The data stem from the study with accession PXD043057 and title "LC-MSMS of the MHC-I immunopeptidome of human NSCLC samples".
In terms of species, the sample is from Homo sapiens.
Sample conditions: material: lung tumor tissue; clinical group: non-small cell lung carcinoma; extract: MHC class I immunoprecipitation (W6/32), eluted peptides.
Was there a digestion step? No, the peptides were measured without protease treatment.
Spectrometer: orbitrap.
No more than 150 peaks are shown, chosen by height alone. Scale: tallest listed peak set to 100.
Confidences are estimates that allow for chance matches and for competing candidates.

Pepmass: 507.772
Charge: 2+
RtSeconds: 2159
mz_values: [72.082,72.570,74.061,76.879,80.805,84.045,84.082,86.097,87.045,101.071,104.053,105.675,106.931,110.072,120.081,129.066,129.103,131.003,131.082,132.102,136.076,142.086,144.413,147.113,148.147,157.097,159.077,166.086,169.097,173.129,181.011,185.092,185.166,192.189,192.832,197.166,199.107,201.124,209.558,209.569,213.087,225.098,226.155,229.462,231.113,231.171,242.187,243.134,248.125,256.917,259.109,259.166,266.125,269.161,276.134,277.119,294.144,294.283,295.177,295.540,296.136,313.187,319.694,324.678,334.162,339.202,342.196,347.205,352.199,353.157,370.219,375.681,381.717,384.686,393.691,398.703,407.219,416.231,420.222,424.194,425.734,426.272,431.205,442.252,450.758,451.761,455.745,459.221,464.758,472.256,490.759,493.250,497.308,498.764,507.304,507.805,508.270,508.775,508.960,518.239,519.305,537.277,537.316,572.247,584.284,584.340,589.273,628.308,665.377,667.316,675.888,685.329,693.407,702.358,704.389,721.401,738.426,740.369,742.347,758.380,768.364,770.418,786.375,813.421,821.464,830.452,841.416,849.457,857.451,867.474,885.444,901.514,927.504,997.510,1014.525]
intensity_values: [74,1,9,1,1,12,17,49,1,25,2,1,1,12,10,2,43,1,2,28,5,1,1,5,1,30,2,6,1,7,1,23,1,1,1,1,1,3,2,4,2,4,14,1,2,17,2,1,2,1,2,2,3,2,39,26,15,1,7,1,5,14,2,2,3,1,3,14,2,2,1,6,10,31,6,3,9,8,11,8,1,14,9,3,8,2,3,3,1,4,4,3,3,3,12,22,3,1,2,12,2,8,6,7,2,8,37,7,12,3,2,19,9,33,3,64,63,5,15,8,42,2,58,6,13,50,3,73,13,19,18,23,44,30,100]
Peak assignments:
mz,ion
166.09,y1 +F
294.14,y2 +Q
431.21,y3 +H
518.24,y4 +S
589.27,y5 +A
702.36,y6 +I
830.45,y7 +K
927.50,y8 +P
185.09,b2 +SP
313.19,b3 +K
426.27,b4 +I
497.31,b5 +A
584.34,b6 +S
721.40,b7 +H
849.46,b8 +Q
276.13,y2-H2O
277.12,y2-NH3
572.25,y5-NH3
685.33,y6-NH3
813.42,y7-NH3
407.22,y7-NH3^2
455.75,y8-NH3^2
295.18,b3-H2O
352.20,b7-H2O^2
416.23,b8-H2O^2
157.10,a2
693.41,a7
821.46,a8
498.76,parent-H2O^2
296.14,internal ASH
353.16,internal SHQ
424.19,internal ASHQ
84.05,Imm-Q-NH3
84.08,Imm-K-NH3
86.10,Imm-L/I
101.07,Imm-Q
110.07,Imm-H
120.08,Imm-F
Matches:
1. SPKIASHQF - very strong, 99%
Formula: C46H71N13O13 | Intensity explained: 45% | Cleavages seen: 8 of 8 | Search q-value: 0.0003 | Source protein: Nuclear receptor coactivator 3 (NCOA3, Q9Y6Q9) | Order not fixed by the main ion series: none